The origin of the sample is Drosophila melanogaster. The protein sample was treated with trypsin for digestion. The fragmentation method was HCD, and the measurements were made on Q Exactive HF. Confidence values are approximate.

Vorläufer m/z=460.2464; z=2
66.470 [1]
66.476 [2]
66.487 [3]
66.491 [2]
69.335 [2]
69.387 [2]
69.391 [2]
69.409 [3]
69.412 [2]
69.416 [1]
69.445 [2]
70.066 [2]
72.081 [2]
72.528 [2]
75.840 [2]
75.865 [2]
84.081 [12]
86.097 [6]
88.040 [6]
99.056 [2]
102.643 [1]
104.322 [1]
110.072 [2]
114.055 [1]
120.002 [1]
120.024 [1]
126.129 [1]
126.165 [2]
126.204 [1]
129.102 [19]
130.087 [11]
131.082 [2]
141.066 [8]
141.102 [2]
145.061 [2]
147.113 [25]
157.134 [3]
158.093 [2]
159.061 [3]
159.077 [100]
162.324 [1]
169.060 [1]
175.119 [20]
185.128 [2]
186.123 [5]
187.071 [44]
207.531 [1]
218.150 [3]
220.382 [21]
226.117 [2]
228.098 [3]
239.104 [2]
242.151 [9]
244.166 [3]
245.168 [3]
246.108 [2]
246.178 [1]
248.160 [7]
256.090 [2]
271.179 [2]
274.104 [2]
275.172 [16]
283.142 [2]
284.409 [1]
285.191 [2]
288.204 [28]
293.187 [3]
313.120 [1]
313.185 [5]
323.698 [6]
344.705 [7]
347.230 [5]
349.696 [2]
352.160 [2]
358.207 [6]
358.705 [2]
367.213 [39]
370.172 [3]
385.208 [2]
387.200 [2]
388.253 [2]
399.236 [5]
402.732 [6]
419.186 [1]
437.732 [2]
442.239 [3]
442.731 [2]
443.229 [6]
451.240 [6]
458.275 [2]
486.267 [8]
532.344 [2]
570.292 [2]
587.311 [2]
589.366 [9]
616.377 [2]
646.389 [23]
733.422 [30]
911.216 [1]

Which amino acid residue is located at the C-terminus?
Lysine, written K.

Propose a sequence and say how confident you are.
  DASGGK[Carbamidomethyl]VTK 0.90

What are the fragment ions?
72.081 (imm V); 84.081 (imm K-NH3); 88.040 (a1); 129.102 (y1-H2O); 130.087 (y1-NH3); 145.061 (int SG); 147.113 (y1); 159.077 (a2); 169.060 (b2-H2O); 187.071 (b2); 246.108 (a3); 248.160 (y2); 256.090 (b3-H2O); 274.104 (b3); 285.191 (int K[Carbamidomethyl]V); 323.698 (y6²⁺); 347.230 (y3); 358.207 (y7-H2O²⁺); 358.705 (y7-NH3²⁺); 367.213 (y7²⁺); 387.200 (int SGGK[Carbamidomethyl]); 399.236 (int GGK[Carbamidomethyl]V); 402.732 (y8²⁺); 451.240 (precursor-H2O²⁺); 532.344 (y4); 589.366 (y5); 646.389 (y6); 733.422 (y7)